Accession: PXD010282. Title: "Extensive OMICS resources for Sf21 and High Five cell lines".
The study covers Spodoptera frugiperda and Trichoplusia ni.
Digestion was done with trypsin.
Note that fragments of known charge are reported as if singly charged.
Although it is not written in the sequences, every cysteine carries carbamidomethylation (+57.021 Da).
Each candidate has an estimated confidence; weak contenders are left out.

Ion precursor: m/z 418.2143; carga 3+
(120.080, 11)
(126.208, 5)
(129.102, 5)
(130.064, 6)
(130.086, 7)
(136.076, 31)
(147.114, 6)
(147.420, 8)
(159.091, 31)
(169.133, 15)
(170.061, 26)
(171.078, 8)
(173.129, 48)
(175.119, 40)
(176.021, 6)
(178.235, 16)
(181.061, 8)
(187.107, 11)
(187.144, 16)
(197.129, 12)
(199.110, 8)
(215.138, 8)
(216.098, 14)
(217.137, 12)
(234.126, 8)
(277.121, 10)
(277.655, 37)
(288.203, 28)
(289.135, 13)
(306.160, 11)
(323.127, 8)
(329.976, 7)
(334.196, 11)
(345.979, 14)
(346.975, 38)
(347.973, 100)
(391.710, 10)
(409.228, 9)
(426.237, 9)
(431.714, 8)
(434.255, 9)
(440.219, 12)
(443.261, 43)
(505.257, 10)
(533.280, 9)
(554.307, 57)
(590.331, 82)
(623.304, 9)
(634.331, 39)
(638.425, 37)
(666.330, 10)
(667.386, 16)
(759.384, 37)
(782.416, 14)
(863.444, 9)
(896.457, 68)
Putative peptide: NEINDLHEIR
Probability: 99%
Calculated monoisotopic mass: 1251.6208 Da
Mass error: +0.2 ppm
Species: Trichoplusia ni
Neutral mass: 1251.621 Da
What each peak is:
| m/z | ion |
|---|---|
| 896.457 | y7 |
| 554.307 | y4 |
| 175.119 | y1 |
| 277.655 | y4^2 |
| 288.203 | y2 |
| 667.386 | y5 |
| 782.416 | y6 |
| 216.098 | a2 |
| 440.219 | y7-17^2 |
| 334.196 | y5^2 |
| 391.710 | y6^2 |